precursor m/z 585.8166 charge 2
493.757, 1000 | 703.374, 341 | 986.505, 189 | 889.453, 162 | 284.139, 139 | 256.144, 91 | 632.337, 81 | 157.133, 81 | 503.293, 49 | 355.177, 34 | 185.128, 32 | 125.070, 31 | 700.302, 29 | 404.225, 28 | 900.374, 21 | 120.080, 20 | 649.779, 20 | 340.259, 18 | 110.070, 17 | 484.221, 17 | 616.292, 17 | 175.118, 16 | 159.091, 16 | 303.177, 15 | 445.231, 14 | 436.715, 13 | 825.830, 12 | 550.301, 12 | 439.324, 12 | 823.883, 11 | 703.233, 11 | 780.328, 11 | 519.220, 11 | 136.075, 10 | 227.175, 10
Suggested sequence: ALPWAEVTQR, 0.99
Molecular formula: C53H83N15O15 | Monoisotopic mass: 1169.6193 Da | Precursor error: -0.6 ppm | Explained intensity: 90% | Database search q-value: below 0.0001 | Specificity: one end was not made by the enzyme
Ion assignments: 157.133 (a2); 159.091 (imm W); 175.118 (y1); 185.128 (b2); 256.144 (int. PW-CO); 284.139 (int. PW); 303.177 (y2); 355.177 (int. PWA); 404.225 (y3); 436.715 (y7-NH3^2); 445.231 (y7^2); 484.221 (int. PWAE); 493.757 (y8^2); 503.293 (y4); 550.301 (y9^2); 632.337 (y5); 703.374 (y6); 889.453 (y7); 986.505 (y8)

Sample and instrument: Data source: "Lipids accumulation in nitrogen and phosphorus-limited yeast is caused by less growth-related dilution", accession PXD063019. Organisms in this study: Yarrowia lipolytica and Rhodotorula toruloides. Sample conditions: strain: IFO0880; material: cells; method: label-free data-dependent acquisition, Orbitrap Fusion Lumos. Proteins were digested with trypsin. Fragmentation mode: HCD.